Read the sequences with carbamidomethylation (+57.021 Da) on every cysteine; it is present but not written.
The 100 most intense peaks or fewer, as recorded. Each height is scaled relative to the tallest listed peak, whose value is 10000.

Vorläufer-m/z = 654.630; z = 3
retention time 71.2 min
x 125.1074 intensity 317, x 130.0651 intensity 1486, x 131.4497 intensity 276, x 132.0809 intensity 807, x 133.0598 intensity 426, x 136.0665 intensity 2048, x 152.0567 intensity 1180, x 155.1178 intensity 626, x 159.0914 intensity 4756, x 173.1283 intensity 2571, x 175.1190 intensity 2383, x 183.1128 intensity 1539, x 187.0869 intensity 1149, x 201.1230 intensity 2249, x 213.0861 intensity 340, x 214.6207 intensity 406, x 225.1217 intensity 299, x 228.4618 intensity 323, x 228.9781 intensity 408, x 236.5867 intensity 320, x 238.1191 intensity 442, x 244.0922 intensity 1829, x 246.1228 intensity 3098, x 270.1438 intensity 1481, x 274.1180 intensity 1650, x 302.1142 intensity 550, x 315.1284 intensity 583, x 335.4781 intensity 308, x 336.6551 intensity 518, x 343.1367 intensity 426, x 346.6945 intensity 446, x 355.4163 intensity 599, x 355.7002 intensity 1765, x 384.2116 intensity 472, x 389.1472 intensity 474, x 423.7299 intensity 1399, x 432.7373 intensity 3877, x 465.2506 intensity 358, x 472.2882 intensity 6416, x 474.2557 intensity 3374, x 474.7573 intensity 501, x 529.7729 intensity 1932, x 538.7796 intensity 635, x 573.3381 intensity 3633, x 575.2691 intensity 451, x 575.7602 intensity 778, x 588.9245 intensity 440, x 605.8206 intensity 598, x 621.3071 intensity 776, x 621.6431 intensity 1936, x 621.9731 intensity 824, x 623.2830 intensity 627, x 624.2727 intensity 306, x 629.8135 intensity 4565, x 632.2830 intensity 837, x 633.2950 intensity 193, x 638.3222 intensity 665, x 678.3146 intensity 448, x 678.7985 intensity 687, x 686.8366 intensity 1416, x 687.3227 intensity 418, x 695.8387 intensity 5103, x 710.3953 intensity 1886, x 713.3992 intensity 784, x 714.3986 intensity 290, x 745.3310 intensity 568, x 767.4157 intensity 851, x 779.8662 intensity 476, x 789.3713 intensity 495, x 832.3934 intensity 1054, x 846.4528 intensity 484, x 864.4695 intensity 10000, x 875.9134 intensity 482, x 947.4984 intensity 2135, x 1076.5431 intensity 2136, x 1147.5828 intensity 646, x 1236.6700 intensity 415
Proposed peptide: LSSWDQAET(ph)PGHTPSLR - almost certain
Modified residues: phosphorylation on T9; Calculated mass: 1960.8680 Da; Explained intensity: 70%; Neutral mass: 1960.868 Da
Explained peaks:
- imm. W, 159.09
- a2, 173.13
- y1, 175.12
- b2-H2O, 183.11
- b2, 201.12
- int DQ, 244.09
- int SW-CO, 246.12
- b3-H2O, 270.14
- int SW, 274.12
- int WD, 302.11
- int DQA, 315.13
- y6-H2O²⁺, 346.69
- y6²⁺, 355.70
- y7²⁺, 384.21
- int SWD, 389.15
- y8-H2O²⁺, 423.73
- y8²⁺, 432.74
- y4, 472.29
- y9-H3PO4²⁺, 474.26
- y9-H3PO4²⁺ iso1, 474.76
- y10-H3PO4²⁺, 538.78
- y5, 573.34
- y11²⁺, 623.28
- y12-H3PO4²⁺, 638.32
- y12-H2O²⁺, 678.31
- y12-NH3²⁺, 678.80
- y13-H3PO4²⁺, 695.84
- y6, 710.40
- y7, 767.42
- y15-H3PO4²⁺, 832.39
- y8-H2O, 846.45
- y8, 864.47
- y16-H3PO4²⁺, 875.91
- y9-H3PO4, 947.50
- y10-H3PO4, 1076.54
- y11-H3PO4, 1147.58

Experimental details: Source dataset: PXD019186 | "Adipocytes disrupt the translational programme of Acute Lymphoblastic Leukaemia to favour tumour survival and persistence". Organism: Homo sapiens. Conditions of this sample: strain: Nalm-6; material: leukaemia cells isolated from co-culture; health: acute lymphoblastic leukaemia; medium: RPMI 1640 with 10% FBS; extract: phosphopeptides (TiO2 enrichment). Proteins were cut into peptides with trypsin. The measurements were made on Q Exactive.